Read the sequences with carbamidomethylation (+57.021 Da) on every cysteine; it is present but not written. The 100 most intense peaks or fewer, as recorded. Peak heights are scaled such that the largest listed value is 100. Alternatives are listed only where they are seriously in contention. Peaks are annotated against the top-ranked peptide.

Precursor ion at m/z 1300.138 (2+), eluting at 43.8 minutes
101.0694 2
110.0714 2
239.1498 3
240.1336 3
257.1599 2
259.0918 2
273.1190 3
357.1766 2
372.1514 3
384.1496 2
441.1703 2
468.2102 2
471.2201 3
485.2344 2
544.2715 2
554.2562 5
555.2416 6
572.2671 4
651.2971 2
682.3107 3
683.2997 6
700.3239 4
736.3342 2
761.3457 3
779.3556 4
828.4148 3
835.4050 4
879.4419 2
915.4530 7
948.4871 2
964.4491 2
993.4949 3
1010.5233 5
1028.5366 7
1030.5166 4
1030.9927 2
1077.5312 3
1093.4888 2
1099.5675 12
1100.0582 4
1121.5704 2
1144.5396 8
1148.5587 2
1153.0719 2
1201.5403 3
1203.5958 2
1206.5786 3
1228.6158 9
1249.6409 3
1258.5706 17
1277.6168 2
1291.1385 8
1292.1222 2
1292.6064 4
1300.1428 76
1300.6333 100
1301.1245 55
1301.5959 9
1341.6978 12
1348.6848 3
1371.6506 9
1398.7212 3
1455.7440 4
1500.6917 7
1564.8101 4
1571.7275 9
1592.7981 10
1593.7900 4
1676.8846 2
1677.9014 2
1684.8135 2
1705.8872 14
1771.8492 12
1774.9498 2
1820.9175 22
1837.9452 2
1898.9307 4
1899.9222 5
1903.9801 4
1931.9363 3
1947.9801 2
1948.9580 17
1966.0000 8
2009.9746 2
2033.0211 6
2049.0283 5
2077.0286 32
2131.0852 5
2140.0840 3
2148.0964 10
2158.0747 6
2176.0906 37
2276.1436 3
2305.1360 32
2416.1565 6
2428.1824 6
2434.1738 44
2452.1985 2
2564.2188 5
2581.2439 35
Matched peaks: y5 = 651.2971 | y6 +Q = 779.3556 | y10 = 1201.5403 | y11 +G = 1258.5706 | y12 +L = 1371.6506 | y13 +E = 1500.6917 | y14 +A = 1571.7275 | y15 +L = 1684.8135 | y16 +S = 1771.8492 | y22 = 2428.1824 | b3 +GNT = 273.1190 | b6 +EGL = 572.2671 | b7 +Q = 700.3239 | b8 +K = 828.4148 | b9 +S = 915.4530 | b10 +L = 1028.5366 | b11 +A = 1099.5675 | b12 +E = 1228.6158 | b13 +L = 1341.6978 | b14 +G = 1398.7212 | b15 +G = 1455.7440 | b16 +H = 1592.7981 | b17 +L = 1705.8872 | b18 +D = 1820.9175 | b19 +Q = 1948.9580 | b20 +Q = 2077.0286 | b21 +V = 2176.0906 | b22 +E = 2305.1360 | b22++ = 1153.0719 | b23 +E = 2434.1738 | y6-H2O = 761.3457 | y18-H2O = 2009.9746 | b4-H2O = 384.1496 | b5-H2O = 441.1703 | b6-H2O = 554.2562 | b6-NH3 = 555.2416 | b7-H2O = 682.3107 | b7-NH3 = 683.2997 | b10-H2O = 1010.5233 | b19-NH3 = 1931.9363 | b21-H2O = 2158.0747 | b23-H2O = 2416.1565 | a6 = 544.2715 | a16 = 1564.8101 | a20 = 2049.0283 | a21 = 2148.0964 | precursor-H2O++ = 1291.1385 | internal-QK = 257.1599 | internal-EE = 259.0918 | internal-LDQ = 357.1766 | internal-DQQ = 372.1514 | internal-DQQV = 471.2201 | internal-LDQQ = 485.2344 | Imm-Q = 101.0694 | Imm-H = 110.0714 | b16 M+1 = 1593.7900
Assignment: GNTEGLQKSLAELGGHLDQQVEEF (confidence 0.99)
Formula: C111H175N31O41
Share of listed intensity explained: 53%
Species: Homo sapiens
Measured neutral mass: 2598.261 Da

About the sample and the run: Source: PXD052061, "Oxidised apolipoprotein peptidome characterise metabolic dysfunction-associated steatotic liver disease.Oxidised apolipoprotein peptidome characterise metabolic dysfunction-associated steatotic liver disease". The origin of the sample is Homo sapiens. Recorded for this sample: material: serum. No protease step here; the peptides were measured undigested. Acquisition instrument: Q Exactive.